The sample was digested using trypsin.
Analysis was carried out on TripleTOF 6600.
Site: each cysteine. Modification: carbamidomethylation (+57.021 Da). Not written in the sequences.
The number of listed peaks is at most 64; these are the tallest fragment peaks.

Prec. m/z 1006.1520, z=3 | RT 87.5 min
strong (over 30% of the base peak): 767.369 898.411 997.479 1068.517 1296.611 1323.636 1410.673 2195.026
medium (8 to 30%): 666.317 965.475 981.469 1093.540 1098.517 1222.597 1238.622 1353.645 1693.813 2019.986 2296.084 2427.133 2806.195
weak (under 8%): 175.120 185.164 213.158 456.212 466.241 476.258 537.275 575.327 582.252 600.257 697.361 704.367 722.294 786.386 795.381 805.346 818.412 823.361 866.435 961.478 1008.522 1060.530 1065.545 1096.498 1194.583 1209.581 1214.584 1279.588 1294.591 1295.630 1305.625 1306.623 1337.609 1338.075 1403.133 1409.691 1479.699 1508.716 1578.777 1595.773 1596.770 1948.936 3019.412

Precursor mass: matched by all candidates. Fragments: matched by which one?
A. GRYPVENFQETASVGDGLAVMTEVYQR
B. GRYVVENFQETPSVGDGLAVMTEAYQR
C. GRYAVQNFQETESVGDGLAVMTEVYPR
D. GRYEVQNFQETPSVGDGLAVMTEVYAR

B.

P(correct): 0.99
Matched peaks: {"1068.52": "y9", "1410.67": "y13", "898.41": "y7", "1323.64": "b11", "997.48": "y8", "767.37": "y6", "1238.62": "y11", "1222.60": "b10", "2296.08": "y21-17", "1093.54": "b9", "1353.65": "y12", "1693.81": "y16", "965.48": "b8", "2019.99": "b19", "666.32": "y5", "704.37": "b6", "537.28": "y4", "1295.63": "a11", "818.41": "b7", "1306.62": "b11-17", "1194.58": "a10", "1596.77": "y15", "575.33": "b5", "1578.78": "y15-18", "1948.94": "b18", "466.24": "y3", "1305.63": "b11-18", "1065.55": "a9", "476.26": "b4", "456.21": "int(QETP)", "175.12": "y1", "795.38": "b14-17^2"}
Apparently also in the isolation window: IVMSCMTPATDNTWISIDDEESKAFR, charge 3, m/z 1006.47; its peaks: b2 213.16, y7 866.44, y8 981.47, y9 1096.50, y10 1209.58, y11 1296.61, y12 1409.69, y13 1595.77, y19 2195.03